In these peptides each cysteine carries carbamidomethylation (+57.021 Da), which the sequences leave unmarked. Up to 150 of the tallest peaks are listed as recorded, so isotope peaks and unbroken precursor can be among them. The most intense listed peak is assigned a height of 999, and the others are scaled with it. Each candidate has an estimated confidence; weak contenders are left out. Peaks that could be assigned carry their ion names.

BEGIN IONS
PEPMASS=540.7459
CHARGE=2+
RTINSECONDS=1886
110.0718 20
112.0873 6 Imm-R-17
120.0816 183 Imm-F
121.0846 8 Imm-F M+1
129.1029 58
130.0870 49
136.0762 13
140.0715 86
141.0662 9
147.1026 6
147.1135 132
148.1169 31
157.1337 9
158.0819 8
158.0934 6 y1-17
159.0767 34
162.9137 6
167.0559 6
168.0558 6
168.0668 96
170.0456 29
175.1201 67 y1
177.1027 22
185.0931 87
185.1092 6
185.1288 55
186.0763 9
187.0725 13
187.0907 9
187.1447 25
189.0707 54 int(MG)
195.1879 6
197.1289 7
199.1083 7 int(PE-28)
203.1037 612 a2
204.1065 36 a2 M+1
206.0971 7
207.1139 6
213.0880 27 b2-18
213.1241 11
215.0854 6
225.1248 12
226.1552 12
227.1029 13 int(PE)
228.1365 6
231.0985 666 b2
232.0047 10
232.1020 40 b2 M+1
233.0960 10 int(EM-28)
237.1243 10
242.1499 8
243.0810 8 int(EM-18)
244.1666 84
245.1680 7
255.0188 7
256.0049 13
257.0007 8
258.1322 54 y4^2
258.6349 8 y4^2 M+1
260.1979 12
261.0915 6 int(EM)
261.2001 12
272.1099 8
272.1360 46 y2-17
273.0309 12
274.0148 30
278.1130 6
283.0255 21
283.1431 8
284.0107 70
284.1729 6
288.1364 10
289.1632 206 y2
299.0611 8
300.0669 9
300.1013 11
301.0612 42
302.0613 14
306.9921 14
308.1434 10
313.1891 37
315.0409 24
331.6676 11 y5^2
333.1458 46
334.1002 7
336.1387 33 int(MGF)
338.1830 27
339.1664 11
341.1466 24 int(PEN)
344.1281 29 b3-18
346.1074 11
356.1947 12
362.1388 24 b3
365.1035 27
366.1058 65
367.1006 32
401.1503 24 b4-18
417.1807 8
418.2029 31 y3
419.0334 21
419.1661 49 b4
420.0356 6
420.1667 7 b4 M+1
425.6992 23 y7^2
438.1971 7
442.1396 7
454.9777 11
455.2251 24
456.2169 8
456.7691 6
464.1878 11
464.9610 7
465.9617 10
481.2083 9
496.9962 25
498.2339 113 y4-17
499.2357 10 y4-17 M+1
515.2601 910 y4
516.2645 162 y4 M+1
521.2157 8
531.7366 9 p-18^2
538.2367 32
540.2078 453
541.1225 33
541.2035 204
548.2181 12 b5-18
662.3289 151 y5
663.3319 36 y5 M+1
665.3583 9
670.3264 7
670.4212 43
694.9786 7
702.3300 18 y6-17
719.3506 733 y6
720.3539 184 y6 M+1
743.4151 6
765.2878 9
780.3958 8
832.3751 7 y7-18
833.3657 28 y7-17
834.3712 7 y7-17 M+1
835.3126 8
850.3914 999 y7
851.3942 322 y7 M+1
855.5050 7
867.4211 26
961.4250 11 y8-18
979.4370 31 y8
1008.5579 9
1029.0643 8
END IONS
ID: TEMGFPENR (confidence 0.99)
Modifications: none
Elemental formula: C45H69N13O16S
Mass error: +6.2 ppm
Matched intensity: 69%
Source protein: Ubiquitin-associated domain-containing protein 1 (UBAC1, Q9BSL1)
Location: 201-209
Species: Homo sapiens
Observed mass: 1079.477 Da
Order not fixed by the main ion series: none

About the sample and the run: Taxon: Homo sapiens. Fragmentation technique: HCD.